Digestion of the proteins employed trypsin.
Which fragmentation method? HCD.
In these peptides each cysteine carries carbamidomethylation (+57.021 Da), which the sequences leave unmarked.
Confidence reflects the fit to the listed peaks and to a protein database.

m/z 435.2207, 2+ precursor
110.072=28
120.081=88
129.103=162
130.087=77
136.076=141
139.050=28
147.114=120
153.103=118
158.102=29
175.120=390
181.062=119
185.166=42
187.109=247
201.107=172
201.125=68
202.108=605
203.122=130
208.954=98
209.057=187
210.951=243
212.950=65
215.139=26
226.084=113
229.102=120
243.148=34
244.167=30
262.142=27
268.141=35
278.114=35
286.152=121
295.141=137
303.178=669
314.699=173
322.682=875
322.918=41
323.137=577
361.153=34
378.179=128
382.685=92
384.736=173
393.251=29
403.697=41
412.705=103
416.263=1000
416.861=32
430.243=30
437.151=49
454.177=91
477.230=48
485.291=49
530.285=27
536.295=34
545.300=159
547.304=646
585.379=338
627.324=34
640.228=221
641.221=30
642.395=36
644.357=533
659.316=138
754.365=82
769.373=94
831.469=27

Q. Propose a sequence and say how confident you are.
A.
1. (pyro)-QNPMIQR (99%)

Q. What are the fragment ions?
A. y1 (175.120); int. PM-CO (201.107); b2-NH3 (209.057); b2 (226.084); int. PM (229.102); y2-NH3 (286.152); a3 (295.141); y2 (303.178); y5^2 (322.682); b3 (323.137); y3 (416.263); b4-NH3 (437.151); b4 (454.177); y4 (547.304); y5-NH3 (627.324); y5 (644.357)

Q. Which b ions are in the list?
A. b2, b3 and b4.

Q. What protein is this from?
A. DNA-directed RNA polymerase III subunit RPC6 (POLR3F, Q9H1D9), residues 200 to 206.

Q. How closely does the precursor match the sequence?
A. With a calculated m/z of 435.2185, the error comes to +5.0 ppm.